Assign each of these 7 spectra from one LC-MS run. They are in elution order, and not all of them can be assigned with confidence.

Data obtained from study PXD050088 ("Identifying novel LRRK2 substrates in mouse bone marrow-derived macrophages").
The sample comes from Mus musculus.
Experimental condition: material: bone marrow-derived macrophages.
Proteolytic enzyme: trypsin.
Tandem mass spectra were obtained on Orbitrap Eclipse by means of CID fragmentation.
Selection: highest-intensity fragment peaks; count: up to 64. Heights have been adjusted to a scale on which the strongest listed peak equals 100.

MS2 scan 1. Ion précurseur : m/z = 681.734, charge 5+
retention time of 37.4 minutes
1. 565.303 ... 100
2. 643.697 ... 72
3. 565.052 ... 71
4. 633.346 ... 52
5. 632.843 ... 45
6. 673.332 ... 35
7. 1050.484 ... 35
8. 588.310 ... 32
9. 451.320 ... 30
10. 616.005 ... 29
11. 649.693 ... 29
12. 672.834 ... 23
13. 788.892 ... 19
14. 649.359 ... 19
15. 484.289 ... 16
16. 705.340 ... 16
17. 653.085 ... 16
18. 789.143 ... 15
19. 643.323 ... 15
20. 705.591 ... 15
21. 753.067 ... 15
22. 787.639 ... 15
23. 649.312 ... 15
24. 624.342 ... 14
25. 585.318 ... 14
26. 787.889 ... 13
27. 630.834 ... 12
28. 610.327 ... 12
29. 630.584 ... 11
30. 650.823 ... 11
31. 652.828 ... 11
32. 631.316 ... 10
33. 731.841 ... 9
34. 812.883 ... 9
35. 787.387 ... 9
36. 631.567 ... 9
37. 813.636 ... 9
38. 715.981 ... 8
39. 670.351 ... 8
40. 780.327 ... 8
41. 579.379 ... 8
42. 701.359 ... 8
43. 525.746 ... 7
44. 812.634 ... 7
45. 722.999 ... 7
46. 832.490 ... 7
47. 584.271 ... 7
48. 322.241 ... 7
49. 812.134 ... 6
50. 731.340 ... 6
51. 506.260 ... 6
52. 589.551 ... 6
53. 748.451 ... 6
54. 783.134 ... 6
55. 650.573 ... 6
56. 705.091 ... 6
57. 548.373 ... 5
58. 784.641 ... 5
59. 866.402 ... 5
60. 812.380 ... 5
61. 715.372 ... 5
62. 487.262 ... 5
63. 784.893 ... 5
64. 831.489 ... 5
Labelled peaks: no ion series assigned
Top hit: unassigned

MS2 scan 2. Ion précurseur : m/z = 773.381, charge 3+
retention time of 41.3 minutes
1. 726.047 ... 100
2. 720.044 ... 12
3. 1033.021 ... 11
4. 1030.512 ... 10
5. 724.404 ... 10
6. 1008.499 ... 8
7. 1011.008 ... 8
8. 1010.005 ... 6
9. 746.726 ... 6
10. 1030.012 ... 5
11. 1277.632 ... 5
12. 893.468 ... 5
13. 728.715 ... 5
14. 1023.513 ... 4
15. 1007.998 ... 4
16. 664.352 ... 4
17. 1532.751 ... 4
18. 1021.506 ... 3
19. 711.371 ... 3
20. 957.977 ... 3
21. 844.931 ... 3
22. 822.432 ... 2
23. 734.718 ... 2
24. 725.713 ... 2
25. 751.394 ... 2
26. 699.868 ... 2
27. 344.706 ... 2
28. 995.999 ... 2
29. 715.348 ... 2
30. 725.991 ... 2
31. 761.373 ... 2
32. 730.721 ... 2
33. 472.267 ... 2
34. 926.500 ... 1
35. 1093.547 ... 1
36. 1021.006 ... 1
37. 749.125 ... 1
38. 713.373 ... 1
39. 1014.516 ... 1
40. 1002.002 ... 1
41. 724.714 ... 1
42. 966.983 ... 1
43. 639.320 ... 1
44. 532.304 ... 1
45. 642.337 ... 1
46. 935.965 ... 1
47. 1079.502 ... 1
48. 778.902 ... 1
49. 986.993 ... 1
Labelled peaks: 751.39 y7; 822.43 y8; 893.47 y9; 1093.55 y11; 1277.63 y13; 639.32 y13^2+; 1532.75 y16; 844.93 y17^2+; 532.30 b3-H3PO4; 344.71 b4-H3PO4^2+; 472.27 b7-H3PO4^2+; 699.87 b12-H3PO4^2+; 778.90 b14-H3PO4^2+; 966.98 b18-H3PO4^2+
Top hit: (tmtpro)-GTS(ph)RPGTPSAEAASTSSTLR (confidence 0.70); (tmtpro)-GT(ph)SRPGTPSAEAASTSSTLR (confidence 0.15)
Positional isomers that this scan does not fully resolve.

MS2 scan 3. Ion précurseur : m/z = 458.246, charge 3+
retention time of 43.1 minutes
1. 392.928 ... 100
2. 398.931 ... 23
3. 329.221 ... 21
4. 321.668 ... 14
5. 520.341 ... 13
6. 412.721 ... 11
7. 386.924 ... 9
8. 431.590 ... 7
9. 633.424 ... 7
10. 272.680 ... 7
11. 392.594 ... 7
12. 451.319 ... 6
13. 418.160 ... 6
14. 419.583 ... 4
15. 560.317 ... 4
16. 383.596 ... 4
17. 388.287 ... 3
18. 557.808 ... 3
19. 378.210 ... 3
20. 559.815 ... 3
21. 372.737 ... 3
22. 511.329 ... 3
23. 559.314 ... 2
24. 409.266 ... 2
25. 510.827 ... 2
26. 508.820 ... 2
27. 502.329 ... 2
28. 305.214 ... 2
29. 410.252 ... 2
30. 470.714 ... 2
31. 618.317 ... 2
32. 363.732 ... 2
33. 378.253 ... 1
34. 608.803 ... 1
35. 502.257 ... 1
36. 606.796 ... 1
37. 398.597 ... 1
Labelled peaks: no ion series assigned
Top hit: no reliable match

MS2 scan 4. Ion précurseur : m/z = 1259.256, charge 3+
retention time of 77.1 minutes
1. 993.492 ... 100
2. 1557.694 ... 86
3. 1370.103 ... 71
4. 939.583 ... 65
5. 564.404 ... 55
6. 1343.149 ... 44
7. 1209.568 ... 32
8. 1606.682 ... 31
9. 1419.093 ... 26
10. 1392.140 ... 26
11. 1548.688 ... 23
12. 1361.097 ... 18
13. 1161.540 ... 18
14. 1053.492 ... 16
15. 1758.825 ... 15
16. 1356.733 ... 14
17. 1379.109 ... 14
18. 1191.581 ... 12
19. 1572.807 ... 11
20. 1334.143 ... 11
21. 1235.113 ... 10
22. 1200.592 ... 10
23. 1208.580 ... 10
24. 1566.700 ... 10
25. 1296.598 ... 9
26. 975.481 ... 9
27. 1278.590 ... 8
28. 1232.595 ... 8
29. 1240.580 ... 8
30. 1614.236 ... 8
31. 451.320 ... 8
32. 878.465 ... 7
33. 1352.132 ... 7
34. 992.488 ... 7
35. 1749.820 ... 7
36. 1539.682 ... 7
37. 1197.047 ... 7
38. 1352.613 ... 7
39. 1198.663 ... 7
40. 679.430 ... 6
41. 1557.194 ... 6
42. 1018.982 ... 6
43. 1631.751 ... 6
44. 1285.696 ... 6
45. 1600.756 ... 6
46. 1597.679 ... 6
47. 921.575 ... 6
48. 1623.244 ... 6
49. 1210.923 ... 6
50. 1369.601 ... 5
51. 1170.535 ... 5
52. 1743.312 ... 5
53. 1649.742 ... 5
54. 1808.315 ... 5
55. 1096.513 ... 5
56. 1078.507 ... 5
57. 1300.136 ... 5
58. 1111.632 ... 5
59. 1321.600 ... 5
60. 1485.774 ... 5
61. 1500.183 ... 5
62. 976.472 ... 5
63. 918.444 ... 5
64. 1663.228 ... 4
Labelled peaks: 451.32 y1; 564.40 y2; 679.43 y3; 939.58 y5; 1111.63 y7; 1198.66 y8; 1285.70 y9; 1356.73 y10; 1485.77 y11; 1572.81 y12; 1240.58 y20^2+; 1392.14 y23^2+; 878.47 b6; 993.49 b7; 1209.57 b9; 1296.60 b10; 918.44 b15^2+; 1018.98 b17^2+; 1419.09 b25^2+; 1606.68 b28^2+; 1663.23 b29^2+; 921.58 y5-H2O; 1235.11 y21-H3PO4^2+; 1343.15 y23-H3PO4^2+; 975.48 b7-H2O; 976.47 b7-NH3; 1278.59 b10-H2O; 1053.49 b18-H3PO4^2+; 1161.54 b20-H3PO4^2+; 1197.05 b21-H3PO4^2+; 1370.10 b25-H3PO4^2+; 1500.18 b27-H3PO4^2+; 1557.69 b28-H3PO4^2+; 1597.68 b28-H2O^2+; 1614.24 b29-H3PO4^2+
Top hit: (tmtpro)-SSGGREDSESPGTQRSNS(ph)SEASSGDFLDLK(tmtpro) (confidence 0.90); (tmtpro)-SSGGREDSESPGTQRS(ph)NSSEASSGDFLDLK(tmtpro) (confidence 0.05)
Positional isomers that this scan does not fully resolve.
Share of listed intensity explained: 75%

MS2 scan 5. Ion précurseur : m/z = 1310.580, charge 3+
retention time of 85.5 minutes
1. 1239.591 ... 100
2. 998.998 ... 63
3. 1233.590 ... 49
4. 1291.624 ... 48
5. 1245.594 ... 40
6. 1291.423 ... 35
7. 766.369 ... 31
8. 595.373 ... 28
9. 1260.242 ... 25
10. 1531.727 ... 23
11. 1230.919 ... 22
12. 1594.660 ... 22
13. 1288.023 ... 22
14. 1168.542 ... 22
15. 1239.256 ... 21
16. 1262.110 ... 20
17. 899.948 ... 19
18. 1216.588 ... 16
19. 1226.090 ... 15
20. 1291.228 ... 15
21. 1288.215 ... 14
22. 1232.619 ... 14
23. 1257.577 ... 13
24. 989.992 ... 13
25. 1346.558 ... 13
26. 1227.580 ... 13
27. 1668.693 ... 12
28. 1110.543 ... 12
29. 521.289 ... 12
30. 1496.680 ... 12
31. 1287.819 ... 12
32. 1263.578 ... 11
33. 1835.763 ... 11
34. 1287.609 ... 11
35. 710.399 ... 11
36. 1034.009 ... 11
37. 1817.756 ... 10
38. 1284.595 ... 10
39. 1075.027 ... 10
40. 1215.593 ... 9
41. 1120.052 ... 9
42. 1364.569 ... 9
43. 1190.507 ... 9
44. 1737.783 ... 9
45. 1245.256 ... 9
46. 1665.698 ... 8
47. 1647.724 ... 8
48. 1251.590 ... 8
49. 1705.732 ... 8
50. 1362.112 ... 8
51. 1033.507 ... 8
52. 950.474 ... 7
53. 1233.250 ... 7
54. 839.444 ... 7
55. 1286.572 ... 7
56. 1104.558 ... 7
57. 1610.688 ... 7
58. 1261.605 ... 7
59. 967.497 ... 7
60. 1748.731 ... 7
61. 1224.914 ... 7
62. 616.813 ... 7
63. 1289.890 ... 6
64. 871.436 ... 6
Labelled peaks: 595.37 y3; 710.40 y4; 839.44 y5; 967.50 y6; 1104.56 y7; 1232.62 y8; 616.81 y8^2+; 1531.73 y11; 766.37 y11^2+; 871.44 y13^2+; 899.95 y14^2+; 950.47 y15^2+; 999.00 y16^2+; 1168.54 y19^2+; 521.29 b2; 1594.66 b12; 1665.70 b13; 1215.59 y8-NH3; 989.99 y16-H2O^2+; 1033.51 y17-H3PO4^2+; 1110.54 b8-H3PO4; 1190.51 b8-H2O; 1284.60 b10-H3PO4; 1364.57 b10-H2O; 1496.68 b12-H3PO4; 1748.73 b14-H2O; 1835.76 b15-H3PO4; 1034.01 y17-H3PO4^2+ isotope
Top hit: (tmtpro)-TDSFS(ph)NTASSPDATS(ph)PTGPLPSDQHQEDSGK(tmtpro) (confidence 0.50); (tmtpro)-TDS(ph)FSNTASSPDATS(ph)PTGPLPSDQHQEDSGK(tmtpro) (confidence 0.25); (tmtpro)-TDSFSNT(ph)ASSPDATS(ph)PTGPLPSDQHQEDSGK(tmtpro) (confidence 0.05); (tmtpro)-T(ph)DSFSNTASSPDATS(ph)PTGPLPSDQHQEDSGK(tmtpro) (confidence 0.05)
Positional isomers that this scan does not fully resolve.

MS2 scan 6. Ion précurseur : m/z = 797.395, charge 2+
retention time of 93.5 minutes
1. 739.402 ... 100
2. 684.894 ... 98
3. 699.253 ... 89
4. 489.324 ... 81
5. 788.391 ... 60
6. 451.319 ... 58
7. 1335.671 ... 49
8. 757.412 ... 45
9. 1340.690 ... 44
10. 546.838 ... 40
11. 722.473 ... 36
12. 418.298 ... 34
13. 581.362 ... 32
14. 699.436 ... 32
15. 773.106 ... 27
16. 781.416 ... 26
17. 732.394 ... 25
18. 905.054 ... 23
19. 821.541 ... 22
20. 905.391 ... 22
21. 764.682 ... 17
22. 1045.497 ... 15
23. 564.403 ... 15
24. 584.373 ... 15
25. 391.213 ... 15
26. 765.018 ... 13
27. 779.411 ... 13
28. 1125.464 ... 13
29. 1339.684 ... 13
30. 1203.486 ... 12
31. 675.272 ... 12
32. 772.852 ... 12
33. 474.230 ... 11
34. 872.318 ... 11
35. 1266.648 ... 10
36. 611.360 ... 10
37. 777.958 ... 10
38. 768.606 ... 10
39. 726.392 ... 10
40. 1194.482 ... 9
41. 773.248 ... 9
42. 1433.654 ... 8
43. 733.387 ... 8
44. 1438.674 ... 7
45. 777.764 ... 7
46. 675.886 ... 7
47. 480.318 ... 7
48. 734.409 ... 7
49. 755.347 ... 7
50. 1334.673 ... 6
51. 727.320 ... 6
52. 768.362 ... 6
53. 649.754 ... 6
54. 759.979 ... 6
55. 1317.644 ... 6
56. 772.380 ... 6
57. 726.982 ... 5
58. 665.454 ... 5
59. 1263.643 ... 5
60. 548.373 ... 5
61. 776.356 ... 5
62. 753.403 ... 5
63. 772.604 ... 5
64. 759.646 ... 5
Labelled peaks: no ion series assigned
Top hit: no reliable match

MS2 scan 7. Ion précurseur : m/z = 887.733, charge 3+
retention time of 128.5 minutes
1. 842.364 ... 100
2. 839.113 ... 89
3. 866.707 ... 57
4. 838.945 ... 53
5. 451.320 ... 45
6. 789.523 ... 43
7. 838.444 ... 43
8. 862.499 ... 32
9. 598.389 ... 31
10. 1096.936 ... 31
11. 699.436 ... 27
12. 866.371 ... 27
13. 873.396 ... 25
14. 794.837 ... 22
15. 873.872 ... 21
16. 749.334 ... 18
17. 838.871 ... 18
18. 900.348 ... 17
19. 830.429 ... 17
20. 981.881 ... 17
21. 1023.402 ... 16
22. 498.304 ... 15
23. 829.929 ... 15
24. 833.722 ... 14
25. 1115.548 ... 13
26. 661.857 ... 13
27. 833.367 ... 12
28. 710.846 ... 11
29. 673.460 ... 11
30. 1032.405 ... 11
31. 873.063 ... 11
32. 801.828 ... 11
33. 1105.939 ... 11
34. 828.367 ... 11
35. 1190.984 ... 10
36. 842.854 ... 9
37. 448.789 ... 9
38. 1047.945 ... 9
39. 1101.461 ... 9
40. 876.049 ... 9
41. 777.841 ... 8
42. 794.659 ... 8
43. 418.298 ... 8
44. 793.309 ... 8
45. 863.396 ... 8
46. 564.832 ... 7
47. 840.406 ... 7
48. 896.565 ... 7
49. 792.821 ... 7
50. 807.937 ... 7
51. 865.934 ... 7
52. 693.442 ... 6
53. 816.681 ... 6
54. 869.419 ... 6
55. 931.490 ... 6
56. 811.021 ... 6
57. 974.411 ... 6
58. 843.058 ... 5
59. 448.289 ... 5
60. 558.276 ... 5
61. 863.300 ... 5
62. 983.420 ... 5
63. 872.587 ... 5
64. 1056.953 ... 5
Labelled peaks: 451.32 y1; 598.39 y2; 699.44 y3; 862.50 y4
Top hit: (tmtpro)-SSLT(ph)GS(ph)ETDNEDVYTFK(tmtpro) (confidence 0.20); (tmtpro)-SS(ph)LTGS(ph)ETDNEDVYTFK(tmtpro) (confidence 0.20); (tmtpro)-SS(ph)LT(ph)GSETDNEDVYTFK(tmtpro) (confidence 0.10); (tmtpro)-S(ph)SLTGS(ph)ETDNEDVYTFK(tmtpro) (confidence 0.10)
Positional isomers that this scan does not fully resolve.